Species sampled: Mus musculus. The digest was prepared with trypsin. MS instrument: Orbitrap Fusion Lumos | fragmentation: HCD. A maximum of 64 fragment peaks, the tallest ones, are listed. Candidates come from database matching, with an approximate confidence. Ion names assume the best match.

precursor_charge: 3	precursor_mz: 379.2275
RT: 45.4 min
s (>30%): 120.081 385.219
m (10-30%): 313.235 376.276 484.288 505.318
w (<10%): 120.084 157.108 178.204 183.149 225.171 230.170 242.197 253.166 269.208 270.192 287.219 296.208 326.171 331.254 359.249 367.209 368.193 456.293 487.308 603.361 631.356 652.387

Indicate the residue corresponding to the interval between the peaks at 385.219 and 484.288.
Gap of 99.069 observed, consistent with residue mass 99.068 for valine (V).

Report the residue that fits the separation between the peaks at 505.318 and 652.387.
A difference of 147.069 is observed; it matches phenylalanine (F), residue mass 147.068.

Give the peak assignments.
- 376.28: y1 +K[TMT6plex]
- 505.32: y2 +E
- 253.17: y2(2+)
- 652.39: y3 +F
- 270.19: b2 +RL
- 385.22: b3 +D
- 484.29: b4 +V
- 631.36: b5 +F
- 359.25: y1-17
- 487.31: y2-18
- 367.21: b3-18
- 368.19: b3-17
- 242.20: a2
- 456.29: a4
- 603.36: a5
- 120.08: imm. F
- 230.17: intact tag

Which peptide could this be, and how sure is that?
RLDVFEK[TMT6plex] 0.98

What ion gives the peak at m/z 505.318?
Ion: y2. m/z: 505.318. Corresponds to the last 2 residues (EK), charge 1+.

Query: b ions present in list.
b2, b3, b4 and b5.